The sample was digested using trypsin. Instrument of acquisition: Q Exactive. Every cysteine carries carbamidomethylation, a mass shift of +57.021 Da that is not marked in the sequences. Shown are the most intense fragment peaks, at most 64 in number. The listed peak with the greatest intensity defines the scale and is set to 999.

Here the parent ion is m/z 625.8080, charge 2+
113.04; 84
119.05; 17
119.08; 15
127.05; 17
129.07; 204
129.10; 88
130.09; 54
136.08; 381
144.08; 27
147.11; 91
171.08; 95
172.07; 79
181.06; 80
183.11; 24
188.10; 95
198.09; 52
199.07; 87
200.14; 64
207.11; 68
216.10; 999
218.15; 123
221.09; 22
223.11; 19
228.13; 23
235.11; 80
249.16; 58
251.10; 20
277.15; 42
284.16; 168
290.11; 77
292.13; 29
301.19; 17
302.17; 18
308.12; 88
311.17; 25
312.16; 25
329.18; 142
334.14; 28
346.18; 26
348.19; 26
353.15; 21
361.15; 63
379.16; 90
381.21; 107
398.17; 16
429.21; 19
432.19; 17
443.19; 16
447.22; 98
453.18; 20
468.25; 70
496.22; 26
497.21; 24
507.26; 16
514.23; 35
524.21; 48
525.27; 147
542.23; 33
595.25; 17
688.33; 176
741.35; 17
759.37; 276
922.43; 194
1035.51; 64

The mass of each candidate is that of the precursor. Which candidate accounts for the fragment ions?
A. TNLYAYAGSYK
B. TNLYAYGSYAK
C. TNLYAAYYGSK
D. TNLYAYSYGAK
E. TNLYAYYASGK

Final answer: B, TNLYAYGSYAK. Matched b and y ion counts: 8 for A, 11 for B, 7 for C, 9 for D and 8 for E.

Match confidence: 99%
Interpreted peaks:
147.11,y1 +K
218.15,y2 +A
381.21,y3 +Y
468.25,y4 +S
525.27,y5 +G
688.33,y6 +Y
759.37,y7 +A
922.43,y8 +Y
1035.51,y9 +L
216.10,b2 +TN
329.18,b3 +L
129.10,y1-H2O
130.09,y1-NH3
200.14,y2-H2O
507.26,y5-H2O
741.35,y7-H2O
198.09,b2-H2O
199.07,b2-NH3
311.17,b3-H2O
312.16,b3-NH3
188.10,a2
301.19,a3
207.11,int(YA-CO)
221.09,int(YG)
223.11,int(SY-CO)
228.13,int(NL)
235.11,int(YA)
249.16,int(LY-CO)
251.10,int(SY)
277.15,int(LY)
290.11,int(YGS-H2O)
292.13,int(AYG)
308.12,int(YGS)
348.19,int(LYA)
379.16,int(AYGS)
398.17,int(YAY)
136.08,Imm-Y